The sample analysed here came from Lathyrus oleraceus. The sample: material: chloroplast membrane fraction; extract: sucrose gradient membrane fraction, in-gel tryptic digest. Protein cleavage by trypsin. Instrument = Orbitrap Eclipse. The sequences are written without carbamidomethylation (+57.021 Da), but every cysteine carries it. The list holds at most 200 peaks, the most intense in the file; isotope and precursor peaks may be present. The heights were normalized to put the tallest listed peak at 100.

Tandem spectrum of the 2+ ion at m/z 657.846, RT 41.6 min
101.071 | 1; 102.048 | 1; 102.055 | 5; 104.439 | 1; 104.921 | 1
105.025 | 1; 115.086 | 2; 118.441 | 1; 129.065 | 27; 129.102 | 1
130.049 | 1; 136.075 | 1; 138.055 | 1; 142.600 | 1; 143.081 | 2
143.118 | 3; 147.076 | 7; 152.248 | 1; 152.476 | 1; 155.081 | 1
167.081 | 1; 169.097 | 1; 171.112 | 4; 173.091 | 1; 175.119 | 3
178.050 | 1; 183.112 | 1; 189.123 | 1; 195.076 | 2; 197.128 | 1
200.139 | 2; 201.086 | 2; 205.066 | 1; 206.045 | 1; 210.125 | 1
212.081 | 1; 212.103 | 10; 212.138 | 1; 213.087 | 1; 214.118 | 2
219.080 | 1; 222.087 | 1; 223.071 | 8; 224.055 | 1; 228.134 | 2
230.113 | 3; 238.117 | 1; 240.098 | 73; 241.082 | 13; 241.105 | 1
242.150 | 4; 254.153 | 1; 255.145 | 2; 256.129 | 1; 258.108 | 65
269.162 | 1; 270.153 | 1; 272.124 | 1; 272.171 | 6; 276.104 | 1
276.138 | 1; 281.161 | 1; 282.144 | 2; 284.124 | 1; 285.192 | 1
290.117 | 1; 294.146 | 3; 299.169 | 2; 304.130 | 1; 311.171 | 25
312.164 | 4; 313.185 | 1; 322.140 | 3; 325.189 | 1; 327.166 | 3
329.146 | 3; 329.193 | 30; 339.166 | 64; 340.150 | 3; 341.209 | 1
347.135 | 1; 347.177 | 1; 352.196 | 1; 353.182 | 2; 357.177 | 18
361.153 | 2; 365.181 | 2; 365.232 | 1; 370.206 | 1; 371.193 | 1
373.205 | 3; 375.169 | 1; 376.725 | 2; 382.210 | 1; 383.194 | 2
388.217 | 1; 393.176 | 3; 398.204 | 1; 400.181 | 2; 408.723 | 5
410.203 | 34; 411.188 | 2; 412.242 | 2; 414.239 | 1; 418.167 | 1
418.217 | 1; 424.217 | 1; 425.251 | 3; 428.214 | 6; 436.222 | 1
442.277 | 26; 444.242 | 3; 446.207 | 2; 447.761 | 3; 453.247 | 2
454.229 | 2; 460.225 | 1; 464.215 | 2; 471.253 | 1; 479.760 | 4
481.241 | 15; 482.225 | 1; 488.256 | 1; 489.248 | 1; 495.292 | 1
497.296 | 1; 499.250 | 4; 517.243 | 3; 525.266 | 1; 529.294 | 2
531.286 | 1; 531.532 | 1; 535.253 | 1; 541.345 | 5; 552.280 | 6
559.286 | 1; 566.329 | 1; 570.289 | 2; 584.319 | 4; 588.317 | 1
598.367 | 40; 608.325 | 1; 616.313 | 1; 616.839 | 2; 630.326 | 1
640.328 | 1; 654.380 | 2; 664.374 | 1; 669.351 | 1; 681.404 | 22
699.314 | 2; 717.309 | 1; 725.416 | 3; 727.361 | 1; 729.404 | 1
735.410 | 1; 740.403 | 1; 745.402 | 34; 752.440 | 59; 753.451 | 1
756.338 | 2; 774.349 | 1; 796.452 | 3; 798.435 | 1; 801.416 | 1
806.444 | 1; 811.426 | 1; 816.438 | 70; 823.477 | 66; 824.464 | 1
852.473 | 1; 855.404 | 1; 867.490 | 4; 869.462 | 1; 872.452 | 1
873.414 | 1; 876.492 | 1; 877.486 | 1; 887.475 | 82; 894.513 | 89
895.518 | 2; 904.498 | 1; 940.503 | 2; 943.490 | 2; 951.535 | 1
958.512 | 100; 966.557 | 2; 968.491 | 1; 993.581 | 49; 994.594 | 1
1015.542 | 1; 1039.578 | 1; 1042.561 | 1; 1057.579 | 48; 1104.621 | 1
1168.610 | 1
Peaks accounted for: {"101.071": "Q immonium", "102.055": "a1", "115.086": "internal AA-CO", "143.081": "internal AA", "143.118": "internal VA-CO", "155.081": "internal GP", "171.112": "internal VA", "175.119": "y1", "200.139": "internal QV-CO", "205.066": "internal M[Oxidation]G", "214.118": "internal AAA", "219.080": "internal AM[Oxidation]", "228.134": "internal QV", "230.113": "a2", "240.098": "b2-H2O", "241.082": "b2-NH3", "242.150": "internal VAA", "255.145": "y2-NH3", "258.108": "b2", "272.171": "y2", "290.117": "internal AAM[Oxidation]", "299.169": "internal QVA", "304.130": "internal M[Oxidation]GV", "312.164": "y3-NH3", "313.185": "internal VAAA", "329.193": "y3", "339.166": "b3-H2O", "340.150": "b3-NH3", "347.135": "internal AAM[Oxidation]G", "357.177": "b3", "361.153": "internal AAAM[Oxidation]", "370.206": "internal QVAA", "373.205": "y7++", "375.169": "internal AM[Oxidation]GV", "376.725": "y8-CH4SO++", "408.723": "y8++", "410.203": "b4-H2O", "411.188": "b4-NH3", "412.242": "y9-CH4SO++", "425.251": "y4-NH3", "428.214": "b4", "442.277": "y4", "444.242": "y9++", "447.761": "y10-CH4SO++", "471.253": "a5", "479.760": "y10++", "481.241": "b5-H2O", "482.225": "b5-NH3", "497.296": "y11-CH4SO++", "499.250": "b5", "529.294": "y11++", "541.345": "y5", "552.280": "b6-H2O", "570.289": "b6", "598.367": "y6", "681.404": "y7-CH4SO", "699.314": "b7-H2O", "745.402": "y7", "752.440": "y8-CH4SO", "756.338": "b8-H2O", "774.349": "b8", "816.438": "y8", "823.477": "y9-CH4SO", "855.404": "b9-H2O", "873.414": "b9", "887.475": "y9", "894.513": "y10-CH4SO", "895.518": "y10-CH4SO 13C", "958.512": "y10", "968.491": "b10-H2O", "993.581": "y11-CH4SO", "1057.579": "y11", "1168.610": "y12-NH3"}
Hits:
1) EQVAAAM[Oxidation]GVLGPR [99%]
Theoretical neutral mass: 1313.6762 Da
Bond coverage: 11 of 12
Protein: Sedoheptulose-1,7-bisphosphatase, chloroplastic (KIW84_053711, A0A9D4WVP7)
Residues: 203-215